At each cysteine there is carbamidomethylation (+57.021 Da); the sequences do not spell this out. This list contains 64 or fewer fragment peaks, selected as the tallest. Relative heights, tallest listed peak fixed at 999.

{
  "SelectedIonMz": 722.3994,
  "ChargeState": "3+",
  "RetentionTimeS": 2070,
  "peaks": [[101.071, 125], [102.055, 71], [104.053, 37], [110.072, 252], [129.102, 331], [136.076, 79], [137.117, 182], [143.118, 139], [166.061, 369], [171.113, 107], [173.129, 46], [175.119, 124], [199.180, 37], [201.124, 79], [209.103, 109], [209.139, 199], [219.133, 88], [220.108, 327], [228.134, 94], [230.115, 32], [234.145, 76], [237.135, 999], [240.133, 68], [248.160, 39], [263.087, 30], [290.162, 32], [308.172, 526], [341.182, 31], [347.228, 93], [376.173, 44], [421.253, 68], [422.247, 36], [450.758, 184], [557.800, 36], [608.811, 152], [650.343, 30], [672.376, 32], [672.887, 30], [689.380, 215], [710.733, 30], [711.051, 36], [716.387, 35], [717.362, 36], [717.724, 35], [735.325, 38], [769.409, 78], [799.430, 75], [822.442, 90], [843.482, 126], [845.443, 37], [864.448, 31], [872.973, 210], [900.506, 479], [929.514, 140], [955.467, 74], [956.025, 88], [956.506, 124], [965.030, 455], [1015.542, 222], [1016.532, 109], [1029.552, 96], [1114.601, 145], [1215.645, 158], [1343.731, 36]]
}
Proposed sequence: VHAITATQKTVDGPSGKLWR
Posterior probability: 0.99
Alternatives: none in contention
Monoisotopic mass: 2164.1753 Da
Protein's organism: Homo sapiens
Order not shown by the fragments: T5-Q8, P14-W19
Fragment annotation: Imm-Q 101.071, Imm-H 110.072, int TV-CO 173.129, y1+ 175.119, int TV 201.124, int HA 209.103, a2+ 209.139, int TQ 230.115, b2+ 237.135, b3-H2O+ 290.162, b3+ 308.172, b4+ 421.253, y7++ 422.247, y8++ 450.758, y10++ 557.800, y12++ 672.376, y19+++ 689.380, prec-H2O+++ 716.387, b8+ 822.442, y7+ 843.482, y16-NH3++ 864.448, y16++ 872.973, y8+ 900.506, y17++ 929.514, y18-H2O++ 956.025, y18-NH3++ 956.506, y18++ 965.030, y9+ 1015.542, y10+ 1114.601, y11+ 1215.645, y12+ 1343.731

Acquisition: The biological source of the sample is Homo sapiens. Experimental condition: strain: MCF-7; material: cell lysate; method: SILAC, Q Exactive; silac pair: MCF-7 vs MCF-7 control. Fragmentation | HCD.